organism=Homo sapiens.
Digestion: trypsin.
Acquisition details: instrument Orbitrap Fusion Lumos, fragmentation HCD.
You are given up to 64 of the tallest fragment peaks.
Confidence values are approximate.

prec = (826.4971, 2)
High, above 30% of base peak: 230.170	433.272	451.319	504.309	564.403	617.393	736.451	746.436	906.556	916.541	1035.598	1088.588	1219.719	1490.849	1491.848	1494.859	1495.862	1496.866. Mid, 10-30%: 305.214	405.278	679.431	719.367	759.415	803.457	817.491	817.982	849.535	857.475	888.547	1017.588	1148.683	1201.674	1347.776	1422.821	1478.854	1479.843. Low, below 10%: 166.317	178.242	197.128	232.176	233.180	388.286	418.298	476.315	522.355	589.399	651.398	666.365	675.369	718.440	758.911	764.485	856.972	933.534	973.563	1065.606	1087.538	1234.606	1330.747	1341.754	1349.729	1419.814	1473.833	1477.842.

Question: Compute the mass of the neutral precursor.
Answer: Subtract 1.00728 from the m/z and multiply the result by 2: 1650.980 Da.

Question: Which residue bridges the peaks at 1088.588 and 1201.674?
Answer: Spacing 113.086 -> leucine or isoleucine (L/I), residue mass 113.084.

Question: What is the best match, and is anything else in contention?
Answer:
1. [+304.2071]-QALEGLGDLK[+304.2071], probability 99%

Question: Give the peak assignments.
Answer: 451.32 is y1 +K[+304.2071], 564.40 is y2 +L, 679.43 is y3 +D, 736.45 is y4 +G, 849.54 is y5 +L, 906.56 is y6 +G, 1035.60 is y7 +E, 1148.68 is y8 +L, 1219.72 is y9 +A, 433.27 is b1 +[+304.2071]-Q, 504.31 is b2 +A, 617.39 is b3 +L, 746.44 is b4 +E, 803.46 is b5 +G, 916.54 is b6 +L, 973.56 is b7 +G, 1088.59 is b8 +D, 1201.67 is b9 +L, 718.44 is y4-18, 888.55 is y6-18, 1017.59 is y7-18, 405.28 is a1, 476.32 is a2, 589.40 is a3, 817.49 is precursor-18^2, 817.98 is precursor-17^2, 305.21 is tag ion
Probable second peptide in the scan: [+304.2071]-LFGPVDSEQLSR (2+), giving 719.37 is y6, 933.53 is b6, 1087.54 is y10, 1234.61 is y11